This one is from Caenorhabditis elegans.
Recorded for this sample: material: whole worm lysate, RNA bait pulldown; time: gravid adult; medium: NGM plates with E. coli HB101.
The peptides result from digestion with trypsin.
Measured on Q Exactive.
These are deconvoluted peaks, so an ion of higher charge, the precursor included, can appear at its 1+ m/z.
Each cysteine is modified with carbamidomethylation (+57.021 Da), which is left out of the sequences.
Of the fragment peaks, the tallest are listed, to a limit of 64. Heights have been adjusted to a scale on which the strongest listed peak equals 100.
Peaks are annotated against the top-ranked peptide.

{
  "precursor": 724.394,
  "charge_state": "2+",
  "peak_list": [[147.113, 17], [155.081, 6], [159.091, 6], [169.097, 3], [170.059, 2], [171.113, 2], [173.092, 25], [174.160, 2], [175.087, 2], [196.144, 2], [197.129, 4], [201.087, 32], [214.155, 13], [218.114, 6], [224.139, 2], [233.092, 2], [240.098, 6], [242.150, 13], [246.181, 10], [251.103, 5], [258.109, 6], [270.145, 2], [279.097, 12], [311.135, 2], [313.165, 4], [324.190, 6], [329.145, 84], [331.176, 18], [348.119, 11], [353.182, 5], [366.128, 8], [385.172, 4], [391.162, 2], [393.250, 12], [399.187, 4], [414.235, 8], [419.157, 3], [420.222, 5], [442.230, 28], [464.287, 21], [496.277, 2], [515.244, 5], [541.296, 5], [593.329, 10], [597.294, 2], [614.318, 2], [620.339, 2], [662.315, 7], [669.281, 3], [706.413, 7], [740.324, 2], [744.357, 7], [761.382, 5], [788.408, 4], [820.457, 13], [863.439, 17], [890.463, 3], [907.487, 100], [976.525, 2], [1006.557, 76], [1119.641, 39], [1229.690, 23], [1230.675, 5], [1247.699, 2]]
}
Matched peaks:
147.113,y(1)
246.181,y(2)
393.250,y(3)
464.287,y(4)
593.329,y(5)
706.413,y(6)
820.457,y(7)
907.487,y(8)
1006.557,y(9)
1119.641,y(10)
1247.699,y(11)
201.087,b(2)
329.145,b(3)
442.230,b(4)
541.296,b(5)
890.463,y(8)-17
1229.690,y(11)-18
1230.675,y(11)-17
311.135,b(3)-18
173.092,a(2)
414.235,a(4)
214.155,int. QL-28
240.098,int. EQ-18
242.150,int. QL
258.109,int. EQ
Putative peptide: AEQLVSNLEAFVK (confidence 99%)
Modified residues: none | Intensity explained: 75% | Cleavages seen: 11 of 12 | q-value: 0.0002 | Source protein: Nuclear anchorage protein 1 (anc-1, Q9N4M4) | Taxon: Caenorhabditis elegans